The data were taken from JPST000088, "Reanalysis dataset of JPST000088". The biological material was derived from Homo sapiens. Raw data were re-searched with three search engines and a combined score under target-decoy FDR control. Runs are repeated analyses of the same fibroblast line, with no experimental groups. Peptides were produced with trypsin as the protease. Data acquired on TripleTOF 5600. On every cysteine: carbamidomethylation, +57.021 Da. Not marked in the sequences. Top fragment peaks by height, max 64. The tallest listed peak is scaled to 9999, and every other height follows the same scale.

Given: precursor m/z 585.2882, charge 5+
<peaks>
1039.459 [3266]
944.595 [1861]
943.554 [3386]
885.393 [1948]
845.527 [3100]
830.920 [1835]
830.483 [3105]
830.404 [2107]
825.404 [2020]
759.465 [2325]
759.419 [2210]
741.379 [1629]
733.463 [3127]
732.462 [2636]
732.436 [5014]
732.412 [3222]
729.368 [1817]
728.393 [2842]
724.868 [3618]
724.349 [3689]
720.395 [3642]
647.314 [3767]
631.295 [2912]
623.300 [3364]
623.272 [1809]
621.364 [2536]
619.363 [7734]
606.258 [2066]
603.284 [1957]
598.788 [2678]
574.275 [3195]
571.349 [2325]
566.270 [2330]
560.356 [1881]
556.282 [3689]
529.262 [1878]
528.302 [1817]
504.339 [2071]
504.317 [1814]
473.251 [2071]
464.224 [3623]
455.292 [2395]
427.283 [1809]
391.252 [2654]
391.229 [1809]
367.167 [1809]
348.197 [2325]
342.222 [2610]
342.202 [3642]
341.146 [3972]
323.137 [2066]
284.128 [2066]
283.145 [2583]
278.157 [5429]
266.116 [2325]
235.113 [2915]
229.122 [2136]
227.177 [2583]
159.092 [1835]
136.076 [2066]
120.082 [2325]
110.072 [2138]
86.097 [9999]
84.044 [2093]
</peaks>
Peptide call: GPEGPQGPPGHQGPPGPDECEILDIIMK
Reliability: good
Alternatives: none
Modified residues: only the fixed ones; Molecular formula: C126H196N34O42S2; Calculated mass: 2921.3688 Da; Precursor mass error: +12.2 ppm; Backbone bonds with an ion: 13 of 27; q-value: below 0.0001; Species: Homo sapiens; Neutral mass: 2921.405 Da
Assignments:
<peaks>
1039.459 [3266] b21++
944.595 [1861] unassigned
943.554 [3386] unassigned
885.393 [1948] unassigned
845.527 [3100] y7
830.920 [1835] unassigned
830.483 [3105] unassigned
830.404 [2107] b18++
825.404 [2020] unassigned
759.465 [2325] unassigned
759.419 [2210] unassigned
741.379 [1629] unassigned
733.463 [3127] unassigned
732.462 [2636] unassigned
732.436 [5014] y6
732.412 [3222] unassigned
729.368 [1817] y12-H2O++
728.393 [2842] unassigned
724.868 [3618] unassigned
724.349 [3689] b16++
720.395 [3642] unassigned
647.314 [3767] b14++
631.295 [2912] unassigned
623.300 [3364] unassigned
623.272 [1809] b7
621.364 [2536] unassigned
619.363 [7734] y5
606.258 [2066] b7-NH3
603.284 [1957] unassigned
598.788 [2678] b13++
574.275 [3195] unassigned
571.349 [2325] unassigned
566.270 [2330] b6
560.356 [1881] unassigned
556.282 [3689] unassigned
529.262 [1878] unassigned
528.302 [1817] unassigned
504.339 [2071] unassigned
504.317 [1814] y4
473.251 [2071] int DIIM
464.224 [3623] unassigned
455.292 [2395] int ILDI
427.283 [1809] unassigned
391.252 [2654] unassigned
391.229 [1809] unassigned
367.167 [1809] int PGPD
348.197 [2325] unassigned
342.222 [2610] unassigned
342.202 [3642] unassigned
341.146 [3972] b4
323.137 [2066] b4-H2O
284.128 [2066] b3
283.145 [2583] int GPQ
278.157 [5429] y2
266.116 [2325] b3-H2O
235.113 [2915] unassigned
229.122 [2136] unassigned
227.177 [2583] unassigned
159.092 [1835] unassigned
136.076 [2066] unassigned
120.082 [2325] unassigned
110.072 [2138] imm(H)
86.097 [9999] imm(L/I)
84.044 [2093] unassigned
</peaks>